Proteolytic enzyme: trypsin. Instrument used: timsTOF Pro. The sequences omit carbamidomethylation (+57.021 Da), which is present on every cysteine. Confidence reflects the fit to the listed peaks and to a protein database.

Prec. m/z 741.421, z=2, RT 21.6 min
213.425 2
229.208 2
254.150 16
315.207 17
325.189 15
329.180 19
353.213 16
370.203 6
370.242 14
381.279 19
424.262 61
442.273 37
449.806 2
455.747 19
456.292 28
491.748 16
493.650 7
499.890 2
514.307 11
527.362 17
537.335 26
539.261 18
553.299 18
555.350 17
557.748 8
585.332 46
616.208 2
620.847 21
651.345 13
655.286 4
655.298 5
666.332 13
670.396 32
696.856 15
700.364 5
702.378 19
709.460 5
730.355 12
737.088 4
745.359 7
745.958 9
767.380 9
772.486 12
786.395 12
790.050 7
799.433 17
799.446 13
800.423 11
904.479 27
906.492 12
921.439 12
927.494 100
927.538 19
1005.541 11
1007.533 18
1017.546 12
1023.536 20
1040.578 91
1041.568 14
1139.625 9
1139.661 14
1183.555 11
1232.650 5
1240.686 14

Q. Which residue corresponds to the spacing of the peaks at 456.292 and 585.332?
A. Peak-to-peak difference 129.040; matches glutamate (E), residue mass 129.043.

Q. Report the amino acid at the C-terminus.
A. It is arginine (R).

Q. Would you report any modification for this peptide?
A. No, there is none to report.

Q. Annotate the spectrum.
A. y4 at 456.292; y5 +E at 585.332; y6 +D at 700.364; y7 +V at 799.433; y8 +Q at 927.494; y9 +I at 1040.578; y10 +V at 1139.625; y11 +T at 1240.686; y11(2+) at 620.847; b5 at 442.273; b6 +I at 555.350; y9-NH3 at 1023.536; b4-H2O at 325.189; b5-H2O at 424.262; b6-H2O at 537.335

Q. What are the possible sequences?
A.
- AGITVIQVDEPAIR [0.99]

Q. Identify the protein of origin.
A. 5-methyltetrahydropteroyltriglutamate--homocysteine S-methyltransferase (BOH78_3606, A0A099NV63, Pichia kudriavzevii), residues 606 to 619 (other genes whose proteins hold it: 1).

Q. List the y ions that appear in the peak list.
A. y4, y5, y6, y7, y8, y9, y10 and y11.

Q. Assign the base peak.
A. The peak at m/z 927.494 belongs to y8, i.e. the last 8 residues (QVDEPAIR), charge 1+.